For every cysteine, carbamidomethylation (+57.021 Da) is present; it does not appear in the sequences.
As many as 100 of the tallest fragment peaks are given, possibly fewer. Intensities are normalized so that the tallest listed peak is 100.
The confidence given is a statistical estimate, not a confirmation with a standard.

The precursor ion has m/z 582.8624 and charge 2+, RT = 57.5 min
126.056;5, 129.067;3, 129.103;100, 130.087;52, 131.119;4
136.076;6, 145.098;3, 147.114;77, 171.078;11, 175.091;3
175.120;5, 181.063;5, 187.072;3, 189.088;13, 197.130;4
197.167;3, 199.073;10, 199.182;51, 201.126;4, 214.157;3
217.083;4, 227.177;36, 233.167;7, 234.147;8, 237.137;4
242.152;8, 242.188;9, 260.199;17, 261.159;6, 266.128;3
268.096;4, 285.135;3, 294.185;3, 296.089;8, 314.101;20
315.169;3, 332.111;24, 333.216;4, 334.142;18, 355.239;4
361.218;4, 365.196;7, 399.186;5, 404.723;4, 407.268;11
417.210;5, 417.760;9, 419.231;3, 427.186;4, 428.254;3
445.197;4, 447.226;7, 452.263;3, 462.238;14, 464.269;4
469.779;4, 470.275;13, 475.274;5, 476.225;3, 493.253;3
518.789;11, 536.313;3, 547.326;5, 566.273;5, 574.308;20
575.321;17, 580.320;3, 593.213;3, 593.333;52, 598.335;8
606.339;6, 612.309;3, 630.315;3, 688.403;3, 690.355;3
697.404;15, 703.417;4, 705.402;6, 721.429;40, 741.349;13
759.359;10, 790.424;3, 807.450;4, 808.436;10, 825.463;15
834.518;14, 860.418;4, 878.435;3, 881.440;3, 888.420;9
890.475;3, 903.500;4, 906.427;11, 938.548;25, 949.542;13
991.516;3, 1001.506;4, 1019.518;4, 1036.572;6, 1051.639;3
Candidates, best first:
- LLLQVQHVSK (low)
- LILQVQHVSK (very low)
Fragment annotation for the first candidate: 129.103 [y1-H2O] | 130.087 [y1-NH3] | 147.114 [y1] | 199.182 [a2] | 227.177 [b2] | 234.147 [y2] | 333.216 [y3] | 355.239 [internal LLQ] | 365.196 [internal VQH] | 404.723 [y7-NH3++] | 452.263 [y4-H2O] | 469.779 [y8++] | 470.275 [y4] | 493.253 [internal QVQH] | 580.320 [y5-H2O] | 598.335 [y5] | 697.404 [y6] | 807.450 [y7-H2O] | 808.436 [y7-NH3] | 825.463 [y7] | 938.548 [y8] | 1051.639 [y9]
Probable co-eluting peptide: ESDLKGEFLK, 2+, precursor 583.31. Ions: 217.083 [b2] | 260.199 [y2] | 332.111 [b3] | 407.268 [y3] | 445.197 [b4] | 536.313 [y4] | 593.333 [y5] | 630.315 [b6] | 721.429 [y6] | 759.359 [b7] | 834.518 [y7] | 906.427 [b8] | 949.542 [y8] | 1019.518 [b9] | 1036.572 [y9]

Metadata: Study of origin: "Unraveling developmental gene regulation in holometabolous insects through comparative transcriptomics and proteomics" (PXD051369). The biological material was derived from Bombyx mori. The sample: material: whole animal; time: egg, freshly laid (white); stage: egg. Digest: trypsin. Peptides were fragmented with HCD and the spectra were recorded on Orbitrap Exploris 480.